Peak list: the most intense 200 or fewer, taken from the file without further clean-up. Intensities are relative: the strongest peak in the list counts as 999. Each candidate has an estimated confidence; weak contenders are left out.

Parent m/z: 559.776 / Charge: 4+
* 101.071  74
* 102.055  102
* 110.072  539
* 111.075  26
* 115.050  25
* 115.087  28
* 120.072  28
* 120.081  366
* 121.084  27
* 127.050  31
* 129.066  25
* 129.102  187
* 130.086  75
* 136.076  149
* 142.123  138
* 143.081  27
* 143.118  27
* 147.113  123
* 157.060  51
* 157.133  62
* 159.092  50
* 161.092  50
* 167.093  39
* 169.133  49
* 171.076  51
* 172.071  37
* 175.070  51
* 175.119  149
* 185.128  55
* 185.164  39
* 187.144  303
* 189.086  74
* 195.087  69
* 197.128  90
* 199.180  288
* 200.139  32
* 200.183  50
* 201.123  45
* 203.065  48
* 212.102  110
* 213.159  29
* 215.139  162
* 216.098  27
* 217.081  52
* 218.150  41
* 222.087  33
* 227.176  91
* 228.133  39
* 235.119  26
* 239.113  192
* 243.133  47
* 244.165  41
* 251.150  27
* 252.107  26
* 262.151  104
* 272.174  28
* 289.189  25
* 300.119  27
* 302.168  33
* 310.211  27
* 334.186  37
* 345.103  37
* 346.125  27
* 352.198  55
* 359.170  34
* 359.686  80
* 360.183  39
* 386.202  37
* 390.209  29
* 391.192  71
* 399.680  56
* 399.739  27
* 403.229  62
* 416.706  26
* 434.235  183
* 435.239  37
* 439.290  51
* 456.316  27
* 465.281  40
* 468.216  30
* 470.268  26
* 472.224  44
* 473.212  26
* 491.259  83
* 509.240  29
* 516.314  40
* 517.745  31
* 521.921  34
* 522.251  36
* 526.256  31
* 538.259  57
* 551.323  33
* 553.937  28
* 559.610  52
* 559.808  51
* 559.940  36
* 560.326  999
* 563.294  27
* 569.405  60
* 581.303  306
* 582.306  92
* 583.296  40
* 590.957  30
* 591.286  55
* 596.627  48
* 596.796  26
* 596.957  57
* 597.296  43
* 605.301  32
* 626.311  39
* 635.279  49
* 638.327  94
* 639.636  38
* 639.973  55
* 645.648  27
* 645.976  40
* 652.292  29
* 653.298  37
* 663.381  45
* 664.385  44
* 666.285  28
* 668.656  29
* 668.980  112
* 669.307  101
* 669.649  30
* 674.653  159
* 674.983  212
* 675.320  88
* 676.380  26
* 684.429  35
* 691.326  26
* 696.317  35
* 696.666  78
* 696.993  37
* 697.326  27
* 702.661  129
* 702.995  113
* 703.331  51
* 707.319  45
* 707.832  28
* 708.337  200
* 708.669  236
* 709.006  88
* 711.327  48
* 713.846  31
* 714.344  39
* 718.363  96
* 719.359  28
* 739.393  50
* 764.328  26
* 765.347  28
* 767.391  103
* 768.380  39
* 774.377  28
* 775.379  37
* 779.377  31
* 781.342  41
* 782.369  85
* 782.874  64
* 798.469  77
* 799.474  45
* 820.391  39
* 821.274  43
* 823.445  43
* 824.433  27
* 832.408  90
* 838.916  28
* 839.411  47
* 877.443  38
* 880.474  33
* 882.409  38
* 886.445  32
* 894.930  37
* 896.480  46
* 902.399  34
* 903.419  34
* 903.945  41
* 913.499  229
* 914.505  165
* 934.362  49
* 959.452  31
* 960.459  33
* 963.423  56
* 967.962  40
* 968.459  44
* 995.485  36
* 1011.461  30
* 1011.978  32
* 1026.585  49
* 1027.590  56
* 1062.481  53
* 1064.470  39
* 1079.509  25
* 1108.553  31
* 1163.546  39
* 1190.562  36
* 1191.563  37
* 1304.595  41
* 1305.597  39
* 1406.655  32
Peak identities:
- y1, 175.119
- y4, 434.235
- y5, 581.303
- y6, 718.363
- y6++, 359.686
- y7, 832.408
- y7++, 416.706
- y8, 960.459
- y12++, 782.369
- y12+++, 521.921
- y13++, 838.916
- y15++, 967.962
- y15+++, 645.648
- y16+++, 674.653
- y17+++, 708.337
- b2, 215.139
- b3, 302.168
- y5-H2O, 563.294
- y8-NH3++, 472.224
- y14-NH3++, 894.930
- y15-NH3++, 959.452
- b2-H2O, 197.128
- a2, 187.144
- internal-SEE, 346.125
- internal-HFTS, 473.212
- Q immonium, 101.071
- E immonium, 102.055
- H immonium, 110.072
- F immonium, 120.081
- Y immonium, 136.076
- H immonium iso1, 111.075
- F immonium iso1, 121.084
- y4 iso1, 435.239
- y12+++ iso1, 522.251
- y5 iso1, 582.306
- y16+++ iso1, 674.983
- y16+++ iso2, 675.320
- y17+++ iso1, 708.669
- y17+++ iso2, 709.006
- y12++ iso1, 782.874
- y13++ iso1, 839.411
- y15++ iso1, 968.459
Call: ITSEELH(cam)YFVQNHFTSAR
Posterior probability: 65%
Alternative assignments: none found
Neutral mass: 2235.075 Da

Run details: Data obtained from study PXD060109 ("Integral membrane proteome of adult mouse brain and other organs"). Origin (species): Mus musculus. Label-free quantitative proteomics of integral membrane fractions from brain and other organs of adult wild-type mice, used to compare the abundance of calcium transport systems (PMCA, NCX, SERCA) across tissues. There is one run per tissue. Recorded for this sample: genotype: wild type; material: lung; extract: integral membrane fraction (carbonate-extracted); time: adult. The digestion used trypsin.